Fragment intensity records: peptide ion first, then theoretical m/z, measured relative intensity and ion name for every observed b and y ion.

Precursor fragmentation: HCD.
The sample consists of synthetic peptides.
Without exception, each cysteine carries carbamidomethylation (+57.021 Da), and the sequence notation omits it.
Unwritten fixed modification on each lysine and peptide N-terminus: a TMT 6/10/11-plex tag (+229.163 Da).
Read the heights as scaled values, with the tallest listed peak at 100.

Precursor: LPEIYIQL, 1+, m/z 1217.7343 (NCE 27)
260.1605	5	y(2)
343.2543	89	b(1)
373.2445	3	y(3)
440.3070	4	b(2)
536.3079	4	y(4)
569.3496	47	b(3)
649.3920	3	y(5)
682.4337	83	b(4)
845.4970	96	b(5)
875.4873	54	y(7)
958.5811	100	b(6)
1086.6396	55	b(7)

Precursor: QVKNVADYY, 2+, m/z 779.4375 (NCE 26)
345.1445	1	y(2)
358.2288	4	b(1)
457.2972	2	b(2)
464.8026	3	b(4) 2+
514.3369	12	b(5) 2+
549.8554	14	b(6) 2+
607.3689	100	b(7) 2+
688.9006	32	b(8) 2+
814.5551	1	b(3)
1027.6664	1	b(5)
1101.5778	3	y(7)
1200.6462	3	y(8)
1213.7305	1	b(7)

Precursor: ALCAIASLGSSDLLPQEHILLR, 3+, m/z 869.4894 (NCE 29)
175.1190	4	y(1)
288.2030	2	y(2)
301.2073	1	b(1)
401.2871	5	y(3)
414.2914	2	b(2)
503.2956	34	y(8) 2+
514.3712	3	y(4)
559.8376	5	y(9) 2+
574.3220	4	b(3)
616.3797	1	y(10) 2+
645.3591	17	b(4)
651.4301	6	y(5)
758.4432	21	b(5)
780.4727	7	y(6)
789.4359	1	y(14) 2+
829.4803	22	b(6)
908.5312	4	y(7)
916.5123	20	b(7)
1005.5840	100	y(8)
1029.5964	8	b(8)
1047.0486	1	b(18) 2+
1086.6179	6	b(9)
1103.5906	1	b(19) 2+
1118.6681	15	y(9)
1160.1327	1	b(20) 2+
1173.6499	3	b(10)
1216.6747	1	b(21) 2+
1231.7521	6	y(10)
1346.7791	5	y(11)
1375.7089	12	b(12)
1433.8110	4	y(12)
1488.7930	6	b(13)
1520.8431	4	y(13)
1577.8646	9	y(14)
1601.8770	6	b(14)
1690.9486	1	y(15)
1777.9807	1	y(16)

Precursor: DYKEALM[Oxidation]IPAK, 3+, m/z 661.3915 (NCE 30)
272.6864	14	y(3) 2+
329.2285	2	y(4) 2+
345.1971	9	b(1)
376.2757	13	y(1)
447.3128	6	y(2)
497.7841	13	b(4) 2+
508.2605	2	b(2)
533.3027	21	b(5) 2+
544.3656	100	y(3)
589.8447	40	b(6) 2+
657.4497	16	y(4)
663.3624	75	b(7) 2+
719.9044	47	b(8) 2+
803.9494	2	b(10) 2+
804.4851	6	y(5)
819.4886	3	y(10) 2+
988.6063	2	y(7)
994.5610	2	b(4)
1178.6821	2	b(6)

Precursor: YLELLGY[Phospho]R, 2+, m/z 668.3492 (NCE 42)
175.1190	62	y(1)
393.2336	65	b(1)
418.1486	6	y(2)
475.1701	21	y(3)
506.3176	33	b(2)
588.2542	19	y(4)
635.3602	100	b(3)
701.3382	34	y(5)
748.4443	46	b(4)
830.3808	9	y(6)
861.5283	9	b(5)
918.5498	11	b(6)
943.4648	18	y(7)

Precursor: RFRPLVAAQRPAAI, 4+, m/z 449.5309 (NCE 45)
132.1019	100	y(1)
193.6393	16	b(1) 2+
203.1390	23	y(2)
262.8361	7	b(4) 3+
300.5307	16	b(5) 3+
328.1979	11	y(6) 2+
333.5536	16	b(6) 3+
345.2241	22	b(3) 2+
357.2326	31	b(7) 3+
371.2289	16	y(4)
380.9116	22	b(8) 3+
386.2713	16	b(1)
393.7504	14	b(4) 2+
423.5978	10	b(9) 3+
450.2925	43	b(5) 2+
470.6174	25	y(13) 3+
475.6315	26	b(10) 3+
499.8267	38	b(6) 2+
507.9825	22	b(11) 3+
527.3300	53	y(5)
531.6615	14	b(12) 3+
533.3397	9	b(2)
535.3452	57	b(7) 2+
570.8638	74	b(8) 2+
634.8931	61	b(9) 2+
655.3886	45	y(6)
705.4224	20	y(13) 2+
726.4257	17	y(7)
797.4628	15	y(8)

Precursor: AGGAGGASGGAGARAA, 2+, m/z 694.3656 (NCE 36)
161.0921	16	y(2)
301.2073	91	b(1)
358.2288	41	b(2)
415.2502	27	b(3)
486.2874	41	b(4)
543.3088	29	b(5)
600.3303	69	b(6)
614.3232	46	b(14) 2+
649.8418	42	b(15) 2+
671.3674	73	b(7)
717.3638	25	y(9)
758.3994	55	b(8)
815.4209	40	b(9)
872.4424	36	b(10)
902.4438	45	y(12)
973.4810	19	y(13)
1000.5009	20	b(12)
1030.5024	36	y(14)
1087.5239	100	y(15)

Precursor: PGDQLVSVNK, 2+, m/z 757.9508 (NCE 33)
376.2757	24	y(1)
490.3187	24	y(2)
499.2714	100	b(3)
589.3871	12	y(3)
627.3300	18	b(4)
676.4191	41	y(4)
740.4140	24	b(5)
775.4875	18	y(5)
839.4824	24	b(6)
888.5716	12	y(6)
926.5145	12	b(7)
1016.6302	29	y(7)
1025.5829	6	b(8)

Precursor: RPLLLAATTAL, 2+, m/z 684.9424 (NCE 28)
132.1019	3	y(1)
203.1390	11	y(2)
304.1867	6	y(3)
386.2713	6	b(1)
405.2344	4	y(4)
411.7918	2	b(5) 2+
447.3103	5	b(6) 2+
476.2715	1	y(5)
482.8289	12	b(7) 2+
483.3241	4	b(2)
533.3527	31	b(8) 2+
583.8766	73	b(9) 2+
596.4081	1	b(3)
619.3951	100	b(10) 2+
709.4922	2	b(4)
822.5763	2	b(5)
893.6134	3	b(6)
964.6505	5	b(7)
1065.6982	5	b(8)
1166.7458	3	b(9)
1237.7830	1	b(10)

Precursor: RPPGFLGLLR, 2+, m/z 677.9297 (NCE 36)
175.1190	30	y(1)
288.2030	3	y(2)
386.2713	50	b(1)
436.7713	1	y(8) 2+
458.3085	2	y(4)
477.7898	4	b(7) 2+
485.2976	5	y(9) 2+
534.3318	10	b(8) 2+
590.8738	7	b(9) 2+
775.4825	3	y(7)
872.5353	5	y(8)
897.5508	1	b(6)
954.5723	4	b(7)
969.5880	100	y(9)
1067.6564	6	b(8)
1180.7404	13	b(9)

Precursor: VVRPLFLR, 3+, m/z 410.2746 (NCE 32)
175.1190	56	y(1)
218.1394	2	y(3) 2+
288.2030	13	y(2)
292.7077	74	b(3) 2+
323.2078	16	y(5) 2+
329.2386	45	b(1)
341.2341	2	b(4) 2+
397.7761	20	b(5) 2+
401.2583	2	y(6) 2+
428.3070	32	b(2)
435.2714	51	y(3)
450.7925	15	y(7) 2+
471.3103	51	b(6) 2+
527.8524	31	b(7) 2+
548.3555	25	y(4)
584.4081	2	b(3)
645.4083	100	y(5)
900.5778	2	y(7)
941.6134	3	b(6)